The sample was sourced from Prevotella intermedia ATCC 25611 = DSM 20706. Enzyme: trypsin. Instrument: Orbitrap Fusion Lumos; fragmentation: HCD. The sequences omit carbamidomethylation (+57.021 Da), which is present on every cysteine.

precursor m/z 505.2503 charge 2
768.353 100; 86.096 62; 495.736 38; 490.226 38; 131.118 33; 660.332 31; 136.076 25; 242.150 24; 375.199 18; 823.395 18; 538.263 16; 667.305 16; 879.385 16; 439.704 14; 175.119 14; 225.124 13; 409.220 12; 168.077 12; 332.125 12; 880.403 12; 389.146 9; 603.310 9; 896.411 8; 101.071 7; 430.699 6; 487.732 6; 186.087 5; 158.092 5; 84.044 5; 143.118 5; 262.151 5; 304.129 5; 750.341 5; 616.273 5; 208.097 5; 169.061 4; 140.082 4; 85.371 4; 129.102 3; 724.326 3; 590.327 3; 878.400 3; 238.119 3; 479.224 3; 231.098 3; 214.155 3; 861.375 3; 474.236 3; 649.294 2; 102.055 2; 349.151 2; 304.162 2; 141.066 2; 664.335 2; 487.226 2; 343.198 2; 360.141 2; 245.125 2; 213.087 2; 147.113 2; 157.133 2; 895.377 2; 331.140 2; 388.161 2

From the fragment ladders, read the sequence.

Precursor (2+) at m/z 505.2503: neutral mass 1008.486 Da.

Reading the y ions from the C-terminus, with water plus a proton (19.018) as the start:
y1 175.119: +156.101 = R
y2 262.151: +87.032 = S
y3 409.220: +147.069 = F
y4 538.263: +129.043 = E
y5 667.305: +129.042 = E
y6 768.353: +101.048 = T
y7 896.411: +128.058 = Q
Last y -> MH+ (whole peptide): 113.08 = L/I

b series (read from the N-terminus; start 1.007, a proton):
b2 242.150: +241.143 = maybe L/I + Q; order not shown
b3 343.198: +101.048 = T

matched_peptide = LQTEEFSR; calculated_mass = 1008.488 Da. The masses do not tell L from I, so that choice is not read from the ladders.

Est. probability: 0.99
Peak identities: 84.044 Imm-E-H2O, 86.096 Imm-L/I, 101.071 Imm-Q, 102.055 Imm-E, 158.092 y_1-NH3, 175.119 y_1, 213.087 internal TE-H2O, 214.155 a_2, 225.124 b_2-NH3, 231.098 internal TE, 242.150 b_2, 245.125 y_2-NH3, 262.151 y_2, 343.198 b_3, 360.141 internal TEE, 409.220 y_3, 439.704 y_7-H2O 2+, 538.263 y_4, 649.294 y_5-H2O, 667.305 y_5, 750.341 y_6-H2O, 768.353 y_6, 878.400 y_7-H2O, 879.385 y_7-NH3, 896.411 y_7
Looks chimeric with: QGYGIDAER, charge 2, m/z 504.74; its peaks: 186.087 b_2, 304.162 y_2, 349.151 b_3, 375.199 y_3, 490.226 y_4, 603.310 y_5, 660.332 y_6, 823.395 y_7